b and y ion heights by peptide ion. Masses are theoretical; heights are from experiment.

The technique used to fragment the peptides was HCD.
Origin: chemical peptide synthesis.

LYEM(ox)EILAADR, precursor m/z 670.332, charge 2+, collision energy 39
175.119 / 80 y1, 277.155 / 34 b2, 290.146 / 13 y2, 361.183 / 27 y3, 406.197 / 9 b3,
432.220 / 62 y4, 545.304 / 100 y5, 658.388 / 49 y6, 787.431 / 49 y7, 934.466 / 10 y8,
1063.509 / 9 y9

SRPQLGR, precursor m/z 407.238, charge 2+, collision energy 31
175.119 / 21 y1, 232.140 / 3 y2, 244.140 / 23 b2, 285.672 / 38 y5(2+), 345.224 / 7 y3,
363.722 / 4 y6(2+), 469.252 / 9 b4, 473.283 / 6 y4, 570.336 / 100 y5, 582.336 / 6 b5,
639.357 / 11 b6

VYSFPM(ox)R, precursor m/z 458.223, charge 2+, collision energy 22
175.119 / 2 y1, 263.139 / 28 b2, 327.157 / 1 y5(2+), 350.171 / 5 b3, 408.689 / 5 y6(2+),
419.207 / 17 y3, 566.276 / 10 y4, 653.308 / 100 y5, 816.371 / 15 y6